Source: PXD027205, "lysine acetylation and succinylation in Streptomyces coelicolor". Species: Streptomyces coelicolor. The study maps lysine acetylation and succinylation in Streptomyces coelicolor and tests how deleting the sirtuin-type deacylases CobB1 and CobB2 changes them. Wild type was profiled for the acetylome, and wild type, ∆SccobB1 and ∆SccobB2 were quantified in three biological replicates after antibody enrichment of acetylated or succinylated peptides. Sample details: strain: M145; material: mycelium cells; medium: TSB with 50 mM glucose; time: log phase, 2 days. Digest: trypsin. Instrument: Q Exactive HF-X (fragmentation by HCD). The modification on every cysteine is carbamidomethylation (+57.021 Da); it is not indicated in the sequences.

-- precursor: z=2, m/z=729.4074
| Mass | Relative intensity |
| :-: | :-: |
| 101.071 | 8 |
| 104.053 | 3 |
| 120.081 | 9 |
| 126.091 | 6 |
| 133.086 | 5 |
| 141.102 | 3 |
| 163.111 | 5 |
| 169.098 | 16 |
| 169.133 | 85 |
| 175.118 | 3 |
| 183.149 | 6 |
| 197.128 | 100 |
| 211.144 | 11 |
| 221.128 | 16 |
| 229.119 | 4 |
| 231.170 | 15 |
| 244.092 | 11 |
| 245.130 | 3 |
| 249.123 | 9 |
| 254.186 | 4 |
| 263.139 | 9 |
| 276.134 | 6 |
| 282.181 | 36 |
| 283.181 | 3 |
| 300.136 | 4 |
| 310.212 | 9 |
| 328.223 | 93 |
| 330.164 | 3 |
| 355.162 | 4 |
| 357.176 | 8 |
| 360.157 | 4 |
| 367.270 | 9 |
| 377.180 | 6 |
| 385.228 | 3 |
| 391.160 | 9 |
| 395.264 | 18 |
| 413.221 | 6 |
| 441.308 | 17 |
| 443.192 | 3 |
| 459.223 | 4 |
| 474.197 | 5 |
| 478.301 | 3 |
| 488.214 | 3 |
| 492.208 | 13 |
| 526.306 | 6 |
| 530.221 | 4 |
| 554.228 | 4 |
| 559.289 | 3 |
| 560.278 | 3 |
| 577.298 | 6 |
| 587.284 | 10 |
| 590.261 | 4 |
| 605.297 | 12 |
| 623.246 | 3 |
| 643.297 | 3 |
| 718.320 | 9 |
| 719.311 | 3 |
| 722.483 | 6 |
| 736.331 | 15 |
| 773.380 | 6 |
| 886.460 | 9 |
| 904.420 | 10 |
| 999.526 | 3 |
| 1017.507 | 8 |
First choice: TFQDLMPAILPVL
ID confidence: very high, 99%
Modified residues: none; Elemental formula: C69H112N14O18S; Calculated monoisotopic mass: 1456.8000 Da; Error: +0.2 ppm; Backbone bonds with an ion: 9 of 12; Protein match: Export associated protein (SCO1965, Q9Z501); Residues: 180-192; Protein's organism: Streptomyces coelicolor
Annotation:
328.223: y3
282.181: internal PAI
395.264: internal PAIL
441.308: y4
221.128: a2
736.331: b6
231.170: y2
492.208: b4
605.297: b5
587.284: b5-H2O
904.420: b8
391.160: internal FQD
249.123: b2
120.081: Imm-F
310.212: y3-H2O
718.320: b6-H2O
1017.507: b9
101.071: Imm-Q
357.176: internal QDL
377.180: b3
413.221: internal LMPA
722.483: y7
577.298: a5
474.197: b4-H2O
360.157: b3-NH3
300.136: internal MPA
488.214: internal QDLM
104.053: Imm-M
719.311: b6-NH3